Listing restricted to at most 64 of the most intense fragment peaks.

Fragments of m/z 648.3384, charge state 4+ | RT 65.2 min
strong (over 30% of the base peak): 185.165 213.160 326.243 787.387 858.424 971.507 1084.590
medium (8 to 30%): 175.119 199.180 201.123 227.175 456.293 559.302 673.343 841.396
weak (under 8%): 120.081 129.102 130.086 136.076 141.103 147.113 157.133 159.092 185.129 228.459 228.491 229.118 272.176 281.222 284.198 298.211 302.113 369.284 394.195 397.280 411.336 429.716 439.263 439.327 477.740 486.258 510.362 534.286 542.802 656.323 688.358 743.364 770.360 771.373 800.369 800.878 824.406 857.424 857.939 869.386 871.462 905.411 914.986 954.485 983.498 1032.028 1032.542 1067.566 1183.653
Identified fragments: 120.081 = imm. F, 136.076 = imm. Y, 159.092 = imm. W, 175.119 = y1, 272.176 = a2, 394.195 = y9^3, 688.358 = y17^3, 905.411 = y7, 983.498 = y16^2, 1032.028 = y17^2
Putative peptide: LWDIPNSKEILTFKEHSDYVR [90%]
Mods: none | Formula: C119H180N30O35 | Calculated monoisotopic mass: 2589.3227 Da | Precursor error: +0.7 ppm | Intensity explained: 6% | Cleavages seen: 5 of 20 | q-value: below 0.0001 | Species: Homo sapiens | Precursor neutral mass: 2589.324 Da | Order taken from the database: L1-I4, N6-T12, F13-K14, E15-V20
Likely also present: LVILANNCPALR (2+), giving 213.160 = b2, 326.243 = b3, 439.327 = b4, 456.293 = y4, 510.362 = b5, 559.302 = y5, 673.343 = y6, 787.387 = y7, 858.424 = y8, 971.507 = y9, 1084.590 = y10, 1183.653 = y11

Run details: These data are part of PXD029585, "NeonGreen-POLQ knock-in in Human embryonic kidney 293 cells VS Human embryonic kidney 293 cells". Origin (species): Homo sapiens. The sample: strain: HEK-293T; material: nuclear extract; extract: mNeonGreen-Trap immunoprecipitation. Proteins were proteolysed with trypsin. Acquired on Orbitrap Exploris 480 with HCD.